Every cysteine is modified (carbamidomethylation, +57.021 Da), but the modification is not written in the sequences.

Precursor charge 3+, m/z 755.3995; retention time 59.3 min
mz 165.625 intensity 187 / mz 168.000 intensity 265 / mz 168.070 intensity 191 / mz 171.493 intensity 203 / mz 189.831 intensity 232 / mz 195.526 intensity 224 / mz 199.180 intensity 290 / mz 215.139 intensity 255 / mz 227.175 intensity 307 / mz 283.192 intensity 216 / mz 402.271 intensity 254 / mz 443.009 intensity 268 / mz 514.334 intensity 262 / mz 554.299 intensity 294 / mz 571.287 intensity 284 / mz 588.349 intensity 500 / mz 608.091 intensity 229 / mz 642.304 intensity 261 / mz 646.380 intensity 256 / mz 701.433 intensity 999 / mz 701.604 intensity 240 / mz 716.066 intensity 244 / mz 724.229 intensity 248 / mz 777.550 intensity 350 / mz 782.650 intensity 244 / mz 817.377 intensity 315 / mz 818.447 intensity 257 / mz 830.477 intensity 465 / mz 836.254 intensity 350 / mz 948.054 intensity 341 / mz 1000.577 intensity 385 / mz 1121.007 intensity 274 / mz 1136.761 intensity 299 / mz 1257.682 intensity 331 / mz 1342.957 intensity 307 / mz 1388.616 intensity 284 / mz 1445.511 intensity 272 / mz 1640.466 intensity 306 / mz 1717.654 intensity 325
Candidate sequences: {"LLIEDYPYAADGLEIWAAIK": 0.90}
Calculated mass: 2263.1776 Da
Cleavages seen: 7 of 19
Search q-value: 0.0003
Measured neutral mass: 2263.177 Da
Order not fixed by the main ion series: I3-Y8, A9-D11, G12-L13, A17-K20
Marked peaks: 199.18 [a2], 227.18 [b2], 402.27 [y4], 588.35 [y5], 701.43 [y6], 830.48 [y7], 1000.58 [y9], 1257.68 [y12]

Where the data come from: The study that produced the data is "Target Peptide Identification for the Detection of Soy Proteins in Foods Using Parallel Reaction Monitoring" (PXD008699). The sample comes from Glycine max. Conditions of this sample: material: seed (soy ingredient); extract: Tris-HCl urea DTT PVPP buffer, tryptic digest. Digestion was done with trypsin. Mass spectrometer Q Exactive, fragmentation HCD.